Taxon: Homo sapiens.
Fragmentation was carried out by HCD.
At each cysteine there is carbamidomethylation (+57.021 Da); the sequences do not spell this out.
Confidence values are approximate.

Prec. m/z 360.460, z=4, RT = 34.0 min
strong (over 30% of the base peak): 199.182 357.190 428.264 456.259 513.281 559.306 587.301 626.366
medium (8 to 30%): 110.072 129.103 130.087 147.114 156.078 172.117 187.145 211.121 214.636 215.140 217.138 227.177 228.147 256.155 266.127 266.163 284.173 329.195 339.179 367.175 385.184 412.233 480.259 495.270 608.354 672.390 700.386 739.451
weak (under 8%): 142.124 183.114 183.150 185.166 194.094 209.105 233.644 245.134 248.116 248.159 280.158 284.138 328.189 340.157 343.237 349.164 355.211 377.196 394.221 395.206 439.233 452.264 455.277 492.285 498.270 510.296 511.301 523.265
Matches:
- AREVMILITGAHK | probable
Monoisotopic mass: 1437.8126 Da
Explained intensity: 85%
Bonds covered: 11 of 12
Measured neutral mass: 1437.811 Da
Assigned peaks: 110.072 is Imm-H; 129.103 is y1-H2O; 130.087 is y1-NH3; 147.114 is y1; 187.145 is int. IT-CO; 199.182 is int. IL-CO; 209.105 is int. AH; 211.121 is b2-NH3; 215.140 is int. IT; 217.138 is int. MI-CO; 227.177 is int. IL; 228.147 is b2; 245.134 is int. MI; 266.127 is int. GAH; 266.163 is y2-H2O; 284.173 is y2; 329.195 is a3; 339.179 is b3-H2O; 355.211 is y3; 357.190 is b3; 367.175 is int. TGAH; 394.221 is y4-H2O; 395.206 is y4-NH3; 412.233 is y4; 428.264 is a4; 439.233 is b4-NH3; 456.259 is b4; 495.270 is y5-H2O; 513.281 is y5; 559.306 is a5; 587.301 is b5; 608.354 is y6-H2O; 626.366 is y6; 672.390 is a6; 700.386 is b6; 739.451 is y7